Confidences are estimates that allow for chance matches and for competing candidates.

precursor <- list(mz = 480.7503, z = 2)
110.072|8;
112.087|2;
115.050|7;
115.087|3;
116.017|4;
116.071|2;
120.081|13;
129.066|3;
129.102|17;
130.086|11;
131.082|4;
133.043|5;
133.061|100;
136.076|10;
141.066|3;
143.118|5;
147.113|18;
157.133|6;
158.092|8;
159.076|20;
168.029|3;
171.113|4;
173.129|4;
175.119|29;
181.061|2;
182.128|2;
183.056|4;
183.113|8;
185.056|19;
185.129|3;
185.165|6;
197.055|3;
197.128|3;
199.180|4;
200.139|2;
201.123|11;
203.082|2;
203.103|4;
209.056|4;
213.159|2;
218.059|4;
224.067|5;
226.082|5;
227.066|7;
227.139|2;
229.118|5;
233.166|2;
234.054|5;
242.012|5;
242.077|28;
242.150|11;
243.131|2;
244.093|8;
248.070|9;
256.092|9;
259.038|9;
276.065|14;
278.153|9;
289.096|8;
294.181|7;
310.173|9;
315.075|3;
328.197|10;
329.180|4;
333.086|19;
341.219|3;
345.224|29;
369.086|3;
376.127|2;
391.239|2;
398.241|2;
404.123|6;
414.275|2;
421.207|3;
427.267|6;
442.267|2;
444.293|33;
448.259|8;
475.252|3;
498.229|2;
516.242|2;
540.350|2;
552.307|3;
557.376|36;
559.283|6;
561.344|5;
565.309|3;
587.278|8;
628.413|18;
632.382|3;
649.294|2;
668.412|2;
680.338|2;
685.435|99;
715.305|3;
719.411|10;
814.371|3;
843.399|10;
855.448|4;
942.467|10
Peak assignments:
  175.119 y(1)
  345.224 y(3)
  444.293 y(4)
  557.376 y(5)
  628.413 y(6)
  685.435 y(7)
  276.065 b(2)
  333.086 b(3)
  404.123 b(4)
  158.092 y(1)-NH3
  328.197 y(3)-NH3
  427.267 y(4)-NH3
  540.350 y(5)-NH3
  668.412 y(7)-NH3
  315.075 b(3)-H2O
  248.070 a(2)
  376.127 a(4)
  242.150 int GAL
  289.096 int C(cam)GA
  341.219 int GALV
  112.087 R-NH3 immonium
  133.043 C(cam) immonium
Putative IDs:
1. DC(cam)GALVGLR [almost certain, 99%]
Calculated monoisotopic mass: 959.4859 Da; Error: +0.2 ppm; Matched intensity: 39%; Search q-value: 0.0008; Precursor neutral mass: 959.486 Da

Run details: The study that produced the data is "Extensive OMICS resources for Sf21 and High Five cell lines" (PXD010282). Species listed for the study: Spodoptera frugiperda and Trichoplusia ni. Conditions of this sample: strain: Sf21; material: cells; extract: tryptic peptides, high pH reversed-phase prefractionated; method: MaxQuant Andromeda peak list, HCD FTMS. The sample was digested using trypsin. Fragments with a clear isotope pattern were recalculated as singly charged ions.